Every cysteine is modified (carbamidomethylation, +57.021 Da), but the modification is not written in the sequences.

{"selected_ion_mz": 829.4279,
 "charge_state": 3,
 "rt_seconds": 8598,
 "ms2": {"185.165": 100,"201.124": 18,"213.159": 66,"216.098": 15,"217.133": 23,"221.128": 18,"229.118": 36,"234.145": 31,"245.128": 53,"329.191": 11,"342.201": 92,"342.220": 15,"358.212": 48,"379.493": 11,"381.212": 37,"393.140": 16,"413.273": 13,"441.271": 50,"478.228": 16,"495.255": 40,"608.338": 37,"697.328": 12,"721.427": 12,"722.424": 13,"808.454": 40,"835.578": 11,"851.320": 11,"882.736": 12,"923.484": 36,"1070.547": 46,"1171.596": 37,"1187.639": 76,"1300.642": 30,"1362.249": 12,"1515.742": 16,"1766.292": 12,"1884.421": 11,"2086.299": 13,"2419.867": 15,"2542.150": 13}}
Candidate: LVEVIGTSATSQETFDSLLNFSK [high, 99%]
Formula: C110H176N26O39
Calculated mass: 2485.2588 Da
Precursor error: +1.2 ppm
Explained intensity: 65%
Backbone bonds with an ion: 14 of 22
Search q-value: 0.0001
Protein's organism: Sparus aurata
Observed mass: 2485.262 Da
Fragment ions: 185.165 is a2+, 342.201 is b3+, 213.159 is b2+, 441.271 is b4+, 1070.547 is y9+, 808.454 is y7+, 495.255 is y4+, 608.338 is y5+, 381.212 is y3+, 1171.596 is y10+, 923.484 is y8+, 229.118 is internal-VE, 234.145 is y2+, 1300.642 is y11+, 201.124 is internal-SL, 1515.742 is y13+, 478.228 is y4-NH3+, 216.098 is internal-SQ, 413.273 is a4+, 721.427 is y6+

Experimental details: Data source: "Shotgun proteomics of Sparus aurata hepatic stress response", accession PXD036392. Sample: Sparus aurata. Recorded for this sample: material: liver; trial: overcrowding; time: 54 days. Proteins were digested with trypsin. Acquisition was done on Q Exactive.